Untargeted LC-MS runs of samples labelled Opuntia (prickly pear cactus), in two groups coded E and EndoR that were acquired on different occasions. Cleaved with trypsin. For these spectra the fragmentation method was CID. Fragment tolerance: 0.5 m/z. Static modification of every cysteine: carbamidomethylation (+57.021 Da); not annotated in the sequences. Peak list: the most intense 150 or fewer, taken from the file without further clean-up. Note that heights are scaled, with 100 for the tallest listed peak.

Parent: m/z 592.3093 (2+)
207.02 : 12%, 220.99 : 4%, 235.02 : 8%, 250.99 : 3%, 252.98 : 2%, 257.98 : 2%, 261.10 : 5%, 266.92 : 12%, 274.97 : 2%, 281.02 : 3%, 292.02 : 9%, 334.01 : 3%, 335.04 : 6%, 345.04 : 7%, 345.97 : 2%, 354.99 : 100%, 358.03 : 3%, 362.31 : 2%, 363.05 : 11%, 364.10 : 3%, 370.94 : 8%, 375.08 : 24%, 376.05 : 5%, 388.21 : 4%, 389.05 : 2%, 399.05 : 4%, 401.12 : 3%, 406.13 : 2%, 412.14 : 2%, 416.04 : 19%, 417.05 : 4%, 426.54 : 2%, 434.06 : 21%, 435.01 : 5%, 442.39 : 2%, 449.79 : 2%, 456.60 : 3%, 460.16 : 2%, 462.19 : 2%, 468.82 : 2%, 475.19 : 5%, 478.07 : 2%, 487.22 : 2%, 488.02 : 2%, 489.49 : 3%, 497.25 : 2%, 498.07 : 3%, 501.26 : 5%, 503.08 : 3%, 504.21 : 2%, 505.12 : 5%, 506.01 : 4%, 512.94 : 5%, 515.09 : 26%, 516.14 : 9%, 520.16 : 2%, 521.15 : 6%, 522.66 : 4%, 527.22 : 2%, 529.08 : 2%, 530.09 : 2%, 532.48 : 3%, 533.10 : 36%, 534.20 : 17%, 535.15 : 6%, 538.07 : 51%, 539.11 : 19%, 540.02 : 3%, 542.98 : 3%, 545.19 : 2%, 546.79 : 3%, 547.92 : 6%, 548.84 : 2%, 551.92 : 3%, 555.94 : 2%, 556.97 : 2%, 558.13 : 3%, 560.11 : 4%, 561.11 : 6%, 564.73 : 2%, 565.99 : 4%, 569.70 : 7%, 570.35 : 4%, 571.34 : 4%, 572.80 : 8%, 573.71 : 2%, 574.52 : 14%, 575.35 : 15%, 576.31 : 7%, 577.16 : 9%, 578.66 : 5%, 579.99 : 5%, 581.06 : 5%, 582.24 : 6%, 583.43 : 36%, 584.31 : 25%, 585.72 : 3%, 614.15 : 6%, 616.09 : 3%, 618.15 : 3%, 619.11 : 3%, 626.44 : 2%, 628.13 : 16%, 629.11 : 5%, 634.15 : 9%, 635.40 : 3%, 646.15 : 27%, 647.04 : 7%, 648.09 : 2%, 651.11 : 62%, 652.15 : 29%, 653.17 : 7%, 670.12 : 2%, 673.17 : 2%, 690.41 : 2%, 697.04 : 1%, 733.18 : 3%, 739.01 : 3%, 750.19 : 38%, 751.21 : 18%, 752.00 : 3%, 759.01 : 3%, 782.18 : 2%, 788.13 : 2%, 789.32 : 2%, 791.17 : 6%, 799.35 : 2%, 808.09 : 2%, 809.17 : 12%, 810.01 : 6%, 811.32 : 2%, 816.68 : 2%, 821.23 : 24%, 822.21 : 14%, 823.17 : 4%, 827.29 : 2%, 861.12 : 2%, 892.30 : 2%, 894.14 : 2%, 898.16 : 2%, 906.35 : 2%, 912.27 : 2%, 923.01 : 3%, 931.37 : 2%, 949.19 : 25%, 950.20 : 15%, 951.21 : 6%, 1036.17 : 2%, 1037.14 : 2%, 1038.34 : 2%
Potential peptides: {"SFGAAVIYNNK": "99%"}
Formula: C54H82N14O16; Precursor mass error: +0.6 ppm; Matched intensity: 56%; Bond coverage: 7 of 10; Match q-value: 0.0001
Peak labels:
- y5, 651.11
- y4, 538.07
- y6, 750.19
- precursor-H2O^2, 583.43
- b6, 533.10
- y5 iso1, 652.15
- b7, 646.15
- b6-H2O, 515.09
- y9, 949.19
- y3, 375.08
- y7, 821.23
- b5, 434.06
- b5-H2O, 416.04
- y4 iso1, 539.11
- y6 iso1, 751.21
- b6 iso1, 534.20
- b7-H2O, 628.13
- y9 iso1, 950.20
- y7 iso1, 822.21
- a2, 207.02
- b8, 809.17
- b4, 363.05
- b6-H2O iso1, 516.14
- b3, 292.02
- y5-NH3, 634.15
- b7 iso1, 647.04
- b4-H2O, 345.04
- b8 iso1, 810.01
- a4, 335.04
- b8-H2O, 791.17
- b7-H2O iso1, 629.11
- b5 iso1, 435.01
- y3 iso1, 376.05
- b5-H2O iso1, 417.05
- b4 iso1, 364.10
- y6-NH3, 733.18
- y3-NH3, 358.03